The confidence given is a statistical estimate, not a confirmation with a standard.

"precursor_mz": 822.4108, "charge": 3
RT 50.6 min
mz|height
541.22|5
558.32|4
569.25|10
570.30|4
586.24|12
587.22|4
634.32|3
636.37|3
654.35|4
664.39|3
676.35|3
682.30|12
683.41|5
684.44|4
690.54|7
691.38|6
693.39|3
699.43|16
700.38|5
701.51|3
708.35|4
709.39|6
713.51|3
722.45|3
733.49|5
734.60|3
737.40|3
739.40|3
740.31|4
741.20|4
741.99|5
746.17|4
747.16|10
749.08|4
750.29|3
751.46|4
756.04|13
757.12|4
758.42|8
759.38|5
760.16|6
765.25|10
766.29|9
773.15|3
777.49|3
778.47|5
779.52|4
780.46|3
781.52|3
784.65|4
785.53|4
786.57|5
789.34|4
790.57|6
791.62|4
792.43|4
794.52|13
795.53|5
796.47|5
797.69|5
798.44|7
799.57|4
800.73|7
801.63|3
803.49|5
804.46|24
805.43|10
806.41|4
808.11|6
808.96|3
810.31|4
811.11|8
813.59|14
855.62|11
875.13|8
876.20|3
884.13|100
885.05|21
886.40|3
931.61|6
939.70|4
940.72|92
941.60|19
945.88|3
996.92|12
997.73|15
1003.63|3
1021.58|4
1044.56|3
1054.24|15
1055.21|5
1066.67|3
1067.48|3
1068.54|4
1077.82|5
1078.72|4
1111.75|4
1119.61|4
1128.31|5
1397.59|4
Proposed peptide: GDWNLLGDTLEEVHIHSTMIGK, probability 0.99
Modified residues: none
Formula: C108H169N29O35S
Calculated mass: 2464.2057 Da
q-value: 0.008
Neutral mass: 2464.211 Da
Residues the ladder does not order: G1-D2, D8-T9, L10-H14, I15-H16, S17-K22
Explained peaks: y16++ (884.13), y17++ (940.72), b6+ (699.43), y19++ (1054.24), b5+ (586.24), y18++ (996.92), y15++ (855.62), y13++ (747.16), y20+++ (765.25), b5-NH3+ (569.25), b6+ M+1 (700.38), b5+ M+1 (587.22), b5-NH3+ M+1 (570.30), y6+ (636.37), y8+ (886.40)

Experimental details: Mass spectrometer: Orbitrap Fusion ETD. Fragmentation method: CID. Fragment tolerance: 0.5 m/z. The peptides are synthetic standards.